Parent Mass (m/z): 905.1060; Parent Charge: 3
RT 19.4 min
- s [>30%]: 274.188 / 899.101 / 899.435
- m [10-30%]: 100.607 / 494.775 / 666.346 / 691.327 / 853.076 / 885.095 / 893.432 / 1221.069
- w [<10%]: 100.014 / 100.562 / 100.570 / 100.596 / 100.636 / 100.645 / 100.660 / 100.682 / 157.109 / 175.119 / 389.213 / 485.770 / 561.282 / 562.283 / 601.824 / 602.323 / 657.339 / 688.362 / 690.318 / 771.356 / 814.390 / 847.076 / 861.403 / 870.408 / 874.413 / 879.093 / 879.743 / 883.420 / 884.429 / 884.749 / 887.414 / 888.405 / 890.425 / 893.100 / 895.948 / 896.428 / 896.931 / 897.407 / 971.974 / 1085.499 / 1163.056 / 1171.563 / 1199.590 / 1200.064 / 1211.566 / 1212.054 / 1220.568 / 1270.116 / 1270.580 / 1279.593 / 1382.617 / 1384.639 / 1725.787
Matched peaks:
* 157.11 = y(1)-H2O
* 175.12 = y(1)
* 274.19 = y(2)
* 389.21 = y(3)
* 485.77 = y(7)-H2O^2+
* 494.78 = y(7)^2+
* 601.82 = y(9)^2+
* 602.32 = y(9)^2+ iso1
* 657.34 = y(10)-H2O^2+
* 666.35 = y(10)^2+
* 771.36 = b(6)
* 853.08 = y(20)^3+
* 870.41 = b(7)
* 899.10 = p-H2O^3+
* 899.44 = p-NH3^3+
* 971.97 = y(15)^2+
* 1163.06 = b(18)^2+
* 1211.57 = b(19)-H2O^2+
* 1212.05 = b(19)-NH3^2+
* 1220.57 = b(19)^2+
* 1221.07 = b(19)^2+ iso1
* 1270.12 = b(20)^2+
* 1270.58 = y(20)-NH3^2+
* 1382.62 = b(11)
* 1725.79 = b(14)
Best match: RFSHNEVHPYDEVDWTRRDVR
Posterior probability: 90%
Alternative assignments: none found
Chemical formula: C118H173N39O36
Matched intensity: 60%
Bond coverage: 9 of 20
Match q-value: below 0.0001
Neutral mass: 2712.296 Da
Residues whose order the peaks leave open: F2-E6, H8-D11, V13-D14, W15-R18

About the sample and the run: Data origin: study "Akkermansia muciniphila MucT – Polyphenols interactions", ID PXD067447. The origin of the sample is Akkermansia muciniphila ATCC BAA-835. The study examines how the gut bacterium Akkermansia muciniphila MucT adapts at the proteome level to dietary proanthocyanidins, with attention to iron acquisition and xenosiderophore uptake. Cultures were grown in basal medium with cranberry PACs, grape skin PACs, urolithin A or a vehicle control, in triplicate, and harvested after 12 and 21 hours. The sample: strain: MucT (ATCC BAA-835); material: cells; medium: basal medium; treatment: vehicle control; time: 12 h. The digesting enzyme was trypsin. These are HCD spectra acquired on Orbitrap Exploris 480.